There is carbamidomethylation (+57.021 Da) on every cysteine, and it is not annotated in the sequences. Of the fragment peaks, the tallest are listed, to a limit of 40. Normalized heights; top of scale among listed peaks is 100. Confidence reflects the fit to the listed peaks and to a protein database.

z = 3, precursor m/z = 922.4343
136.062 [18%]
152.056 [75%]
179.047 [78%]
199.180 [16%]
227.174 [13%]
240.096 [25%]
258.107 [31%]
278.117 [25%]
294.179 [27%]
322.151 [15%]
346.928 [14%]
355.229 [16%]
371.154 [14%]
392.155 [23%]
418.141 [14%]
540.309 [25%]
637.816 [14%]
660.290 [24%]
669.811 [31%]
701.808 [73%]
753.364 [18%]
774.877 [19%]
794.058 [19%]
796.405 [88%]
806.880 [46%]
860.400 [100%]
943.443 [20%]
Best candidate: LLQETELVEPLT[+79.9663]PSGAM[+15.9949]PNQAQM[+15.9949]R
Certainty: strong, 85%
Modified residues: phosphorylation on T12, oxidation on M17 and oxidation on M23
Theoretical neutral mass: 2764.2813 Da
Bond coverage: 5 of 23
Species: Homo sapiens
Order not shown by the fragments: E4-T12, P13-M17, P18-Q22, M23-R24
Fragment matches: 199.180 -> a2 | 227.174 -> b2 | 322.151 -> y2 | 355.229 -> b3 | 392.155 -> internal PLT[+79.9663] | 660.290 -> y12(2+) | 701.808 -> y13-H3PO4(2+) | 796.405 -> y7-CH4SO | 806.880 -> y15-H3PO4(2+) | 860.400 -> y7

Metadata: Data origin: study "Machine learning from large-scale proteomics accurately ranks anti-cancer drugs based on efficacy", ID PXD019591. The origin of the sample is Homo sapiens. Sample conditions: material: cancer cell line. Digestion was done with trypsin. The mass spectrometer used for acquisition was Q Exactive Plus.